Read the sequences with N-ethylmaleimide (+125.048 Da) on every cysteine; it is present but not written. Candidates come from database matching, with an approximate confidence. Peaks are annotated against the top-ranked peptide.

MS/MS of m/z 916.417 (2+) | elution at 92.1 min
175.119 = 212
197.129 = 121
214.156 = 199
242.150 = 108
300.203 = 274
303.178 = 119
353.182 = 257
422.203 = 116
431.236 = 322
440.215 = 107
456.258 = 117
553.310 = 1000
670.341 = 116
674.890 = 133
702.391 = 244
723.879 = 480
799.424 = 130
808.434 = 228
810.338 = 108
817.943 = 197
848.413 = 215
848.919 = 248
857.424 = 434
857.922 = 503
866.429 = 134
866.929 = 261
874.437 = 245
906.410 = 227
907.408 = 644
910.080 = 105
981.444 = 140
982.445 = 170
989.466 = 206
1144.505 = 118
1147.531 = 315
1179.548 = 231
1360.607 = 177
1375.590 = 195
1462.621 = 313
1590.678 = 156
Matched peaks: [(175.12, "y1"), (303.18, "y2"), (431.24, "y3"), (702.39, "y6"), (874.44, "y8"), (989.47, "y9"), (1147.53, "y11"), (1375.59, "y12"), (1462.62, "y13"), (1590.68, "y14"), (242.15, "b2"), (353.18, "b3-17"), (440.22, "b4-17"), (214.16, "a2"), (907.41, "prec-18(2+)")]
Assignment: QLQSCGTDGDSALQQR [99%]
PTMs: only the fixed ones
Elemental formula: C72H118N24O30S
Calculated monoisotopic mass: 1830.8166 Da
Intensity explained: 38%
Backbone bonds with an ion: 10 of 15
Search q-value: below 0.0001
Protein match: Importin beta11 (Impbeta11, Q7K0Q2)
Location: 161-176
Organism: Drosophila melanogaster

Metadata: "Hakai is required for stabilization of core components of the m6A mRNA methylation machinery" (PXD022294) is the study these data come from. The sample under study is from Drosophila melanogaster. The proteins underwent trypsin digestion. Precursors were fragmented using HCD; instrument: Q Exactive Plus.